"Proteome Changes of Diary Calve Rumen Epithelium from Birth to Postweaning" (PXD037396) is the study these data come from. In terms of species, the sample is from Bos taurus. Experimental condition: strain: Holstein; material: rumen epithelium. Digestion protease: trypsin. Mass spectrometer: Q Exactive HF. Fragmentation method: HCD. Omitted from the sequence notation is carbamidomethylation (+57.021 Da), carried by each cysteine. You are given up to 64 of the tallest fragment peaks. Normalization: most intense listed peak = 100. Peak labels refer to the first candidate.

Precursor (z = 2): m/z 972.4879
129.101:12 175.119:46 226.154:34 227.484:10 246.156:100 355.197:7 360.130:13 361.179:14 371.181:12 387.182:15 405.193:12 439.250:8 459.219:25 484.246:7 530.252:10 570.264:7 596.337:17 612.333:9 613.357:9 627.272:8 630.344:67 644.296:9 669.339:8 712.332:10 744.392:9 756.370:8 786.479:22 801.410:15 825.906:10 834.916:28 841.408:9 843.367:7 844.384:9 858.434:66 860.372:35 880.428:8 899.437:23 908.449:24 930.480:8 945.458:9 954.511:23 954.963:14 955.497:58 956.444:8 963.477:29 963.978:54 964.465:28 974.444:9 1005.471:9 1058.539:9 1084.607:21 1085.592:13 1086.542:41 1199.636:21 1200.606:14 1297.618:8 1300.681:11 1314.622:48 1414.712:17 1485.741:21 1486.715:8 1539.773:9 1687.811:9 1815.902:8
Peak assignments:
mz,ion
405.193,y(3)
630.344,y(5)
744.392,y(6)
801.410,y(7)
858.434,y(8)
1084.607,y(10)
1199.636,y(11)
1300.681,y(12)
1414.712,y(13)
1485.741,y(14)
1687.811,y(16)
1815.902,y(18)
908.449,y(18)++
459.219,b(5)
530.252,b(6)
644.296,b(7)
860.372,b(9)
1086.542,b(11)
1200.606,b(13)
1314.622,b(14)
1539.773,b(16)
834.916,b(17)++
899.437,b(18)++
129.101,y(1)-H2O
387.182,y(3)-H2O
612.333,y(5)-H2O
841.408,y(8)-NH3
627.272,b(7)-NH3
956.444,b(10)-NH3
1297.618,b(14)-NH3
825.906,b(17)-H2O++
963.477,precursor-H2O++
963.978,precursor-NH3++
226.154,int PK
355.197,int PKE
Proposed peptide: KGASDANTDLIGGNPKEEK
Posterior probability: 99%
Lower-ranked matches: n/a
Molecular formula: C80H134N24O32 | Calculated monoisotopic mass: 1942.9596 Da | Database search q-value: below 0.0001 | Protein's organism: Bos taurus | Observed mass: 1942.961 Da